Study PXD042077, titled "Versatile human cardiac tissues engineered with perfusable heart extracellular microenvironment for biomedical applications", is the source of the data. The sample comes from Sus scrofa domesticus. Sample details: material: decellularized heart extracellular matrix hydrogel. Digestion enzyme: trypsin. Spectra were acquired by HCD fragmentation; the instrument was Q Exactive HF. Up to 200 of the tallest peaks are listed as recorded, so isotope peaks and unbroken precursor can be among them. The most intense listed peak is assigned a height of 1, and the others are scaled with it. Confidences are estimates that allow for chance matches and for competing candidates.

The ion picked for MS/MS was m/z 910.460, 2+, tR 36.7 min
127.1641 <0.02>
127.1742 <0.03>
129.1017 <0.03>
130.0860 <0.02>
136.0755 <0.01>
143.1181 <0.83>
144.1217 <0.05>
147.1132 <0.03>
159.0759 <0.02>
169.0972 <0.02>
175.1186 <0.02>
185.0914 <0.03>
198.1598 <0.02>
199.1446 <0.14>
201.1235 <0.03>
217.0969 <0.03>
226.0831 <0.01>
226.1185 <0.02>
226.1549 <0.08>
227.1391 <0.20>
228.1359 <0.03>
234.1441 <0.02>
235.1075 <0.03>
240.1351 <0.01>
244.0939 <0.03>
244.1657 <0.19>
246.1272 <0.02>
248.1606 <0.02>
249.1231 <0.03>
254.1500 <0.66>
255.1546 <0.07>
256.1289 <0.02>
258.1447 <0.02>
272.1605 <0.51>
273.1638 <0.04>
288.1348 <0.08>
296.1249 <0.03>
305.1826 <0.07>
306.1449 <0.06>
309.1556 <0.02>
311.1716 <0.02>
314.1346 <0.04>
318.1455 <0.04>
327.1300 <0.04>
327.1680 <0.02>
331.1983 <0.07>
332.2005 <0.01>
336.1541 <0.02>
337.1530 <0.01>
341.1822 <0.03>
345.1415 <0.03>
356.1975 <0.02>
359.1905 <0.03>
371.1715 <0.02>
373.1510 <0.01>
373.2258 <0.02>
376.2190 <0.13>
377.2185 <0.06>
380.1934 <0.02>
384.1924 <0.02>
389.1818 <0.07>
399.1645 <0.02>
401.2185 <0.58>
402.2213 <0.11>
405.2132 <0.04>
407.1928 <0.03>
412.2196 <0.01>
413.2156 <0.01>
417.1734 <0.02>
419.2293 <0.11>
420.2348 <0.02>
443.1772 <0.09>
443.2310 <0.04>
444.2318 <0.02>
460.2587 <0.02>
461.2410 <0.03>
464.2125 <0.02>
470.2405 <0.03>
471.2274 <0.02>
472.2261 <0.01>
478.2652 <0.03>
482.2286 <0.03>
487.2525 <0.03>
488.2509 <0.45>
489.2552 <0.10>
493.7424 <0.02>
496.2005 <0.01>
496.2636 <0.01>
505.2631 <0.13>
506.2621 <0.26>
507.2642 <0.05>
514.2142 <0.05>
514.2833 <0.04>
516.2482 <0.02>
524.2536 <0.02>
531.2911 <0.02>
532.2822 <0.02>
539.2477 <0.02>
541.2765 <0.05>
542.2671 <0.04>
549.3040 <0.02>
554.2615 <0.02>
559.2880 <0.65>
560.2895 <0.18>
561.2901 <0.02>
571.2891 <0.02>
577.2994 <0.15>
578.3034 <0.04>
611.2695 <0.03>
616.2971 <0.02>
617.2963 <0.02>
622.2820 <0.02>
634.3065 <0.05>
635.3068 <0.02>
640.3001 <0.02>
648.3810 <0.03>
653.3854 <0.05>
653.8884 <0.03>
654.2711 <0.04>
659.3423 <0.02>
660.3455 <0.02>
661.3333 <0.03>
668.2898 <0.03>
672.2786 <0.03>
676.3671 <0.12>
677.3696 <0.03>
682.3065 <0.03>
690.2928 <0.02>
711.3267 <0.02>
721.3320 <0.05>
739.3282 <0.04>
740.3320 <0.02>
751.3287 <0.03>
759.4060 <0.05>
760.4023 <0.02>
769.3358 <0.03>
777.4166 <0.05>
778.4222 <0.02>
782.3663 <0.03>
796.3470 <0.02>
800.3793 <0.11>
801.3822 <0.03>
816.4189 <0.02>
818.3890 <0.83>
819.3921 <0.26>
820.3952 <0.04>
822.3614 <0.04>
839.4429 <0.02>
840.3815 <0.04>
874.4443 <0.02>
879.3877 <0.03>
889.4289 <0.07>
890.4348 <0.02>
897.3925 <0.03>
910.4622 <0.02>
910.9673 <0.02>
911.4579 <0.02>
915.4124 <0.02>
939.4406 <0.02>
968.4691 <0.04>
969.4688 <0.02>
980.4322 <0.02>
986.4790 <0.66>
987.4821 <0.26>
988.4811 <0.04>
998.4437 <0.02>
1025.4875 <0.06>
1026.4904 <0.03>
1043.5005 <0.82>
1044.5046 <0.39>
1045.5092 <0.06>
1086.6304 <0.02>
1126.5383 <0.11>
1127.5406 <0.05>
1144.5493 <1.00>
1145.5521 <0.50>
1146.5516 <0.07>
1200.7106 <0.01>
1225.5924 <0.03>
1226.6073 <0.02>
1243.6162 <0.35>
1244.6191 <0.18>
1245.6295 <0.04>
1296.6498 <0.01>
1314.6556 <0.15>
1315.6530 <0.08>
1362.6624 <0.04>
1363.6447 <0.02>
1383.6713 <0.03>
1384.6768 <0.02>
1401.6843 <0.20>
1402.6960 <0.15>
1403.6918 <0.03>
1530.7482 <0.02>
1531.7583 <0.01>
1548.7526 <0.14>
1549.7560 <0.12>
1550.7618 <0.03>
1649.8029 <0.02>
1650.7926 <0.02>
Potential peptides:
  [+57.0215]-LTFSAVTGPAPSEEAGTK | 70%
  another sequence or form | 30%
Neutral mass: 1818.905 Da
Identified fragments:
m/z 147.1132: y1
m/z 248.1606: y2
m/z 305.1826: y3
m/z 376.2190: y4
m/z 505.2631: y5
m/z 634.3065: y6
m/z 721.3320: y7
m/z 818.3890: y8
m/z 889.4289: y9
m/z 986.4790: y10
m/z 493.7424: y10^2+
m/z 1043.5005: y11
m/z 1144.5493: y12
m/z 1243.6162: y13
m/z 1314.6556: y14
m/z 1401.6843: y15
m/z 1548.7526: y16
m/z 1649.8029: y17
m/z 272.1605: b2
m/z 419.2293: b3
m/z 506.2621: b4
m/z 577.2994: b5
m/z 676.3671: b6
m/z 777.4166: b7
m/z 129.1017: y1-18
m/z 130.0860: y1-17
m/z 359.1905: y4-17
m/z 487.2525: y5-18
m/z 616.2971: y6-18
m/z 800.3793: y8-18
m/z 968.4691: y10-18
m/z 1025.4875: y11-18
m/z 1126.5383: y12-18
m/z 1296.6498: y14-18
m/z 1383.6713: y15-18
m/z 1530.7482: y16-18
m/z 254.1500: b2-18
m/z 401.2185: b3-18
m/z 488.2509: b4-18
m/z 559.2880: b5-18
m/z 759.4060: b7-18
m/z 816.4189: b8-18
m/z 143.1181: a1
m/z 244.1657: a2
m/z 478.2652: a4
m/z 549.3040: a5
m/z 910.4622: prec^2+
m/z 159.0759: internal-SA
m/z 169.0972: internal-PA
m/z 185.0914: internal-PS
m/z 201.1235: internal-VT
m/z 217.0969: internal-FS-18
m/z 226.1185: internal-GPA
m/z 235.1075: internal-FS
m/z 240.1351: internal-SAV-18
m/z 249.1231: internal-TF
m/z 256.1289: internal-TGP
m/z 258.1447: internal-SAV
m/z 288.1348: internal-FSA-18
m/z 296.1249: internal-PSE-18
m/z 306.1449: internal-FSA
m/z 314.1346: internal-PSE
m/z 318.1455: internal-TFS-18
m/z 327.1680: internal-TGPA
m/z 336.1541: internal-TFS
m/z 405.2132: internal-FSAV
m/z 407.1928: internal-TFSA
m/z 443.1772: internal-PSEE
m/z 482.2286: internal-PAPSE
m/z 514.2142: internal-PSEEA
m/z 611.2695: internal-PAPSEE
m/z 144.1217: a1 isotope
m/z 255.1546: b2-18 isotope
m/z 273.1638: b2 isotope
m/z 377.2185: y4 isotope
m/z 402.2213: b3-18 isotope
m/z 420.2348: b3 isotope
m/z 489.2552: b4-18 isotope
m/z 507.2642: b4 isotope
m/z 560.2895: b5-18 isotope
m/z 561.2901: b5-18 2nd isotope
m/z 578.3034: b5 isotope
m/z 635.3068: y6 isotope
m/z 677.3696: b6 isotope
m/z 760.4023: b7-18 isotope
m/z 778.4222: b7 isotope
m/z 801.3822: y8-18 isotope
m/z 819.3921: y8 isotope
m/z 820.3952: y8 2nd isotope
m/z 890.4348: y9 isotope
m/z 910.9673: prec^2+ isotope
m/z 969.4688: y10-18 isotope
m/z 987.4821: y10 isotope
m/z 988.4811: y10 2nd isotope
m/z 1026.4904: y11-18 isotope
m/z 1044.5046: y11 isotope
m/z 1045.5092: y11 2nd isotope
m/z 1127.5406: y12-18 isotope
m/z 1145.5521: y12 isotope
m/z 1146.5516: y12 2nd isotope
m/z 1244.6191: y13 isotope
m/z 1245.6295: y13 2nd isotope
m/z 1315.6530: y14 isotope
m/z 1384.6768: y15-18 isotope
m/z 1402.6960: y15 isotope
m/z 1403.6918: y15 2nd isotope
m/z 1531.7583: y16-18 isotope
m/z 1549.7560: y16 isotope
m/z 1550.7618: y16 2nd isotope
m/z 1650.7926: y17 isotope